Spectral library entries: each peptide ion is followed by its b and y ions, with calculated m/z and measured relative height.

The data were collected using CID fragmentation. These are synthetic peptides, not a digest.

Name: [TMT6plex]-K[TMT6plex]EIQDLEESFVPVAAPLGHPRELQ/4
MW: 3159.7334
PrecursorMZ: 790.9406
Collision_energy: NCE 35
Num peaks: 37
479.310 10 b4^2
523.791 140 y9^2
536.824 70 b5^2
559.309 40 y10^2
593.366 70 b6^2
594.828 40 y11^2
642.357 130 y5
644.362 10 y12^2
657.887 60 b7^2
692.888 170 y13^2
697.041 10 y19^3
722.408 70 b8^2
765.924 170 b9^2
779.416 30 y6
836.437 80 y7
839.459 390 b10^2
840.469 130 b19^3
888.993 999 b11^2
923.994 20 y17^2
924.853 10 b21^3
937.519 10 b12^2
949.521 20 y8
967.867 20 b22^3
987.053 50 b13^2
988.515 20 y18^2
1005.562 30 b23^3
1022.572 50 b14^2
1045.057 40 y19^2
1046.574 370 y9
1058.091 100 b15^2
1117.611 60 y10
1188.648 40 y11
1191.670 10 b18^2
1287.717 10 y12
1384.770 50 y13
1386.776 10 b21^2
1776.978 10 b11

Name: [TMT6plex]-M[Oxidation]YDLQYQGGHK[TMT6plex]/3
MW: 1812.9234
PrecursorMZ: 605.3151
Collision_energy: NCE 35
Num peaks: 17
257.171 182 y2^2
285.682 91 y3^2
314.192 272 y4^2
376.276 545 y1
377.206 91 b1
459.753 272 y6^2
513.335 272 y2
570.356 272 y3
580.325 363 y8^2
627.378 999 y4
655.296 454 b3
719.835 272 b10^2
755.436 182 y5
768.380 182 b4
896.439 636 b5
918.500 182 y6
1059.502 91 b6

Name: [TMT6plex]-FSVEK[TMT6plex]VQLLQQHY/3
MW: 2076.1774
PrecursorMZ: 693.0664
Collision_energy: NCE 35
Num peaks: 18
319.140 120 y2
377.239 40 b1
447.199 10 y3
464.271 90 b2
525.323 180 b5^2
563.339 30 b3
575.257 130 y4
638.887 999 b7^2
695.429 260 b8^2
751.971 350 b9^2
757.930 10 y10^2
801.425 70 y6
807.464 20 y11^2
816.000 430 b10^2
850.980 20 y12^2
880.030 689 b11^2
948.559 20 b12^2
1148.708 20 b6

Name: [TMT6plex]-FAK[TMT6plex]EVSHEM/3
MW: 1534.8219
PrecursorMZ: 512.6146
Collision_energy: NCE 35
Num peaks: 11
279.101 22 y2
403.270 43 b3^2
416.160 65 y3
448.276 22 b2
467.792 261 b4^2
503.192 109 y4
517.326 152 b5^2
560.842 847 b6^2
602.260 22 y5
629.371 999 b7^2
693.893 65 b8^2